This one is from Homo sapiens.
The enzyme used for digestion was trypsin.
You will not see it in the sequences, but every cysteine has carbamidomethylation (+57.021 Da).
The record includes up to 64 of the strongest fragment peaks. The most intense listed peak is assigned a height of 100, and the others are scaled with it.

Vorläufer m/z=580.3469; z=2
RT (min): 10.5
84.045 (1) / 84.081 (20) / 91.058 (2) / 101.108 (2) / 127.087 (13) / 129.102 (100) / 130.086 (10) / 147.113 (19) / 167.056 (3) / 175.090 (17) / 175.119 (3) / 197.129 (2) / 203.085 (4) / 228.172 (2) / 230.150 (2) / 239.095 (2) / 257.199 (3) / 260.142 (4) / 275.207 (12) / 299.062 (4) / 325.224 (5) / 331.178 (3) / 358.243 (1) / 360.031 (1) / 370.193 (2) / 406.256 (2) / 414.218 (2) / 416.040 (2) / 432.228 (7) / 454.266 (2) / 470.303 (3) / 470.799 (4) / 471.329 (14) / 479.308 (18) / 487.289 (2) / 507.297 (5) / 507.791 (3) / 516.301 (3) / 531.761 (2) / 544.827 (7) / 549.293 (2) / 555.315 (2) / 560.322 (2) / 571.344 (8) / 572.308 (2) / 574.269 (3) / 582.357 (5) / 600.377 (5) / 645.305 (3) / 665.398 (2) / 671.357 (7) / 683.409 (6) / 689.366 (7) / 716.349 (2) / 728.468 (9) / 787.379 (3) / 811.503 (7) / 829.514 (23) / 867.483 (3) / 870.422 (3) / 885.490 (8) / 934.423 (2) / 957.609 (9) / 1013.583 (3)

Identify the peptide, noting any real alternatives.
AMKTKEPVKK, probability 0.99

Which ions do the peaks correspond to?
y_1-H2O = 129.102, y_7 = 829.514, imm. K-NH3 = 84.081, y_1 = 147.113, y_8 2+ = 479.308, a_2 = 175.090, y_4 = 471.329, y_2 = 275.207, y_1-NH3 = 130.086, y_6 = 728.468, y_8 = 957.609, precursor-H2O 2+ = 571.344, b_8 = 885.490, b_6 = 689.366, b_4 = 432.228, y_9 2+ = 544.827, y_7-H2O = 811.503, b_6-H2O = 671.357, int PVK = 325.224, b_9 2+ = 507.297, y_5 = 600.377, y_5-H2O = 582.357, b_2 = 203.085, int MK = 260.142, y_8-NH3 2+ = 470.799, b_3 = 331.178, y_8-H2O 2+ = 470.303, y_2-H2O = 257.199, b_8-H2O = 867.483, b_9 = 1013.583, int KTKE = 487.289, int KEPV = 454.266, int VK = 228.172, int KT = 230.150, int PV = 197.129, y_7-H2O 2+ = 406.256, b_5 = 560.322, imm. K = 101.108, b_4-H2O = 414.218, int KTK = 358.243, imm. E-H2O = 84.045

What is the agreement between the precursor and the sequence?
Using the theoretical m/z of 580.3470, one obtains an error of -0.2 ppm.

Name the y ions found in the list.
y1, y2, y4, y5, y6, y7, y8 and y9.

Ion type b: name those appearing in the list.
b2, b3, b4, b5, b6, b8 and b9.

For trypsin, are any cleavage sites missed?
The sequence shows 3: after K3, K5 and K9.